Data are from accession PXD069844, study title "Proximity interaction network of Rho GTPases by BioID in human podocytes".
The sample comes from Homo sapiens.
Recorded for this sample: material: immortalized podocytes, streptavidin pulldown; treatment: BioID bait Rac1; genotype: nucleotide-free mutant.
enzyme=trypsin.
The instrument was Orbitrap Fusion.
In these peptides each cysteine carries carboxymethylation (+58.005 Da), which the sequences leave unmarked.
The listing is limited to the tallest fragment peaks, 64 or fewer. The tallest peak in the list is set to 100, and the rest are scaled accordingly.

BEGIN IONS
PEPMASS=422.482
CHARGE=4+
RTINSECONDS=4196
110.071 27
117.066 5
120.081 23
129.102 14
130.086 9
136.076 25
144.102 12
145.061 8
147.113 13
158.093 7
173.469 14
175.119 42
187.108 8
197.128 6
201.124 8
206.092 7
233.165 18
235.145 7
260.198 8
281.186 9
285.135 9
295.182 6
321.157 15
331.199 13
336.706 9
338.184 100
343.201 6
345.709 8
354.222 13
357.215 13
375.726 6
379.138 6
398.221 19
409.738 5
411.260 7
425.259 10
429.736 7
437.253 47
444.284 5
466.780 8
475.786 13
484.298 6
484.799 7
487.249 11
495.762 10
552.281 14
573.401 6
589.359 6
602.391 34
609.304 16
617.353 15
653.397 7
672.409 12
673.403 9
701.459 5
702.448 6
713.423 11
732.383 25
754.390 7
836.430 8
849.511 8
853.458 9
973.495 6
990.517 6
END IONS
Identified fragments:
| m/z | ion |
|---|---|
| 110.071 | imm. H |
| 120.081 | imm. F |
| 136.076 | imm. Y |
| 158.093 | y1-NH3 |
| 175.119 | y1 |
| 197.128 | int. PV |
| 201.124 | int. VT |
| 233.165 | a2 |
| 285.135 | int. FH |
| 321.157 | y2-NH3 |
| 338.184 | y2 |
| 375.726 | b6++ |
| 398.221 | b3 |
| 425.259 | b7++ |
| 437.253 | y3 |
| 466.780 | b8-H2O++ |
| 475.786 | b8++ |
| 552.281 | y4 |
| 609.304 | y5 |
| 653.397 | b5 |
| 849.511 | b7 |
Sequence: LFHVRPVTQGDVYR
Match confidence: 0.99
PTMs: none | Share of listed intensity explained: 51% | Bond coverage: 10 of 13 | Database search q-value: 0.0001 | Protein match: Rho-associated protein kinase 1 (ROCK1, Q13464) | Taxon: Homo sapiens